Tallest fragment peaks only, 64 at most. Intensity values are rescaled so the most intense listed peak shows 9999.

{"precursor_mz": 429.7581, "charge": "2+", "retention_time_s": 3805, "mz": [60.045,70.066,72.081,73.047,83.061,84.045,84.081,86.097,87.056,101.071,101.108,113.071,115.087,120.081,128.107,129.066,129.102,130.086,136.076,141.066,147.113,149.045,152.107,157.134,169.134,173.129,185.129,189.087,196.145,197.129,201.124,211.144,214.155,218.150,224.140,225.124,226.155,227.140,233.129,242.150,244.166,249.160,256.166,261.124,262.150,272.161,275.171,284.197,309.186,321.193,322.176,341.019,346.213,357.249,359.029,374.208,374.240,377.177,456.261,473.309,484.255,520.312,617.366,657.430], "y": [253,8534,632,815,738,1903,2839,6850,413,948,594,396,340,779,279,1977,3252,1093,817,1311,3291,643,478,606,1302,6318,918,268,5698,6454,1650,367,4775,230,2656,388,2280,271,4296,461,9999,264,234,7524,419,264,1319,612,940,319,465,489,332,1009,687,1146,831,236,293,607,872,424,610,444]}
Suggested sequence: QLPYIPK, confident, 99%
Modifications: none; Elemental formula: C42H67N9O10; Precursor error: +0.6 ppm; Intensity explained: 64%
Peak annotations:
- 244.166: y2
- 70.066: immonium P
- 261.124: PY internal
- 86.097: immonium L/I
- 214.155: a2
- 233.129: PY-CO internal
- 147.113: y1
- 129.102: y1-H2O
- 84.081: immonium K-NH3
- 224.140: b2-H2O
- 226.155: y2-H2O
- 84.045: immonium Q-NH3
- 374.208: LPY internal
- 130.086: y1-NH3
- 357.249: y3
- 101.071: a1
- 309.186: y5^2
- 484.255: b4-H2O
- 136.076: immonium Y
- 617.366: y5
- 101.108: immonium K
- 322.176: b3-NH3
- 242.150: b2
- 520.312: y4
- 225.124: b2-NH3
- 211.144: LP internal
- 321.193: b3-H2O
- 227.140: y2-NH3

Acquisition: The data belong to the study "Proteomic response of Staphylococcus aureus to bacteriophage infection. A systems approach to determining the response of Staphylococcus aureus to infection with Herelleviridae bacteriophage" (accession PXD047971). Sample organism: Staphylococcus aureus. Sample conditions: strain: SA191REV (sequence type 239); material: cells; medium: LB. Protease: trypsin. Acquired on Q Exactive HF.